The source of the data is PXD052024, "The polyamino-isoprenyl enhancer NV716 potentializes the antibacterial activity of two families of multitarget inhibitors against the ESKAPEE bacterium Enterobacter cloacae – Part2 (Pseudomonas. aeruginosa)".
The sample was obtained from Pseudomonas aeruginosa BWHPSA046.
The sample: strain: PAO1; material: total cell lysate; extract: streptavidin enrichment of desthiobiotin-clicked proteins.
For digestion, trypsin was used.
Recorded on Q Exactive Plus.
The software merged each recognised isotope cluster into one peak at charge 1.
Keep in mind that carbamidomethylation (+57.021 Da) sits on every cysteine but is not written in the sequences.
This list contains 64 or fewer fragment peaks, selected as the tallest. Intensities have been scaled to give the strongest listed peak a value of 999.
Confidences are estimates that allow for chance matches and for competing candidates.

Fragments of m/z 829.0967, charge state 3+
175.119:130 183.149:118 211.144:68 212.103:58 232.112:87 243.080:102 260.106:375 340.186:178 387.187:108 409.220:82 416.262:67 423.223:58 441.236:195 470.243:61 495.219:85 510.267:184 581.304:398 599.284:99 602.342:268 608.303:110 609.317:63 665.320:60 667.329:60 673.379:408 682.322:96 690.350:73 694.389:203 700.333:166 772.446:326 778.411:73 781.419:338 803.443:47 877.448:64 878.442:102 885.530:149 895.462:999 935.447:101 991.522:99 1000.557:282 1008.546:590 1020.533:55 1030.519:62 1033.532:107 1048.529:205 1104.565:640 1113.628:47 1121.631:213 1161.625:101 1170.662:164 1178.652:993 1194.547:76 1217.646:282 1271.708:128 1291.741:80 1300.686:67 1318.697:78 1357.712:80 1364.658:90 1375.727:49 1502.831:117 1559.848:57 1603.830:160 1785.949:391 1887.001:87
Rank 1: VCPIETPEGPNIGLINSLATYAR, probability 0.99
Intensity explained: 62%
Bond coverage: 17 of 22
Protein's organism: Pseudomonas aeruginosa
Precursor neutral mass: 2484.268 Da
What each peak is:
  175.119 y_1
  183.149 int(PI-CO)
  211.144 int(PI)
  212.103 int(PN)
  232.112 a_2
  260.106 b_2
  340.186 int(PIE)
  409.220 y_3
  441.236 int(PIET)
  470.243 b_4
  495.219 int(PEGPN)
  510.267 y_4
  581.304 y_5
  599.284 b_5
  608.303 int(PEGPNI)
  667.329 int(PIETPE)
  682.322 b_6-H2O
  694.389 y_6
  700.333 b_6
  781.419 y_7
  877.448 y_8-H2O
  878.442 y_8-NH3
  895.462 y_8
  991.522 y_9-NH3
  1008.546 y_9
  1121.631 y_10
  1161.625 y_11-NH3
  1178.652 y_11
  1194.547 b_11
  1291.741 y_12
  1364.658 b_13
  1502.831 y_14
  1559.848 y_15
  1785.949 y_17
  1887.001 y_18